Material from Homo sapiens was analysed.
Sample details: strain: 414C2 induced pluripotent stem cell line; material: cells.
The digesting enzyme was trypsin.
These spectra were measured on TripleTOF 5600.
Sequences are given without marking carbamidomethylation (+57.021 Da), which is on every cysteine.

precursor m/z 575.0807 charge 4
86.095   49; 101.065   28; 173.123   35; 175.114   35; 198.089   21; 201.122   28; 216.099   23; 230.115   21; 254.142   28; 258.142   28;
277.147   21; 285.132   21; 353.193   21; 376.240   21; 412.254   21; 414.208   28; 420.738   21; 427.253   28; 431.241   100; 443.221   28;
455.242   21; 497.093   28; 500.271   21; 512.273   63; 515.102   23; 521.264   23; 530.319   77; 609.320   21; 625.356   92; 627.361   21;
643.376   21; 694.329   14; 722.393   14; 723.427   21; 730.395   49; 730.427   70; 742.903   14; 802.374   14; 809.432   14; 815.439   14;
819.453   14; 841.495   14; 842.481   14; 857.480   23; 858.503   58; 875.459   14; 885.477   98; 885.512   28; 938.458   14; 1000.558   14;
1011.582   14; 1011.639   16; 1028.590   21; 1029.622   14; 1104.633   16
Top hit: AVHFGLPYLASLGIQSLVQQR (probable, 90%)
Modifications: none
Elemental formula: C106H169N29O28
Monoisotopic mass: 2296.2692 Da
Precursor mass error: +10.7 ppm
Matched intensity: 45%
Source protein: Anaphase-promoting complex subunit 5 (ANAPC5, Q9UJX4)
Residues: 368-388
Organism: Homo sapiens
Precursor neutral mass: 2296.294 Da
Stretches of unproven order: A1-F4, L9-L12, G13-Q15, Q19-R21
Peak identities:
431.241 y3
530.319 y4
643.376 y5
730.427 y6
1028.590 y9
455.242 b4
512.273 b5
625.356 b6
722.393 b7
885.477 b8
414.208 y3-NH3
420.738 y7-H2O^2
1011.582 y9-NH3
1104.633 y20-H2O^2
819.453 b16-NH3^2
86.095 immonium L/I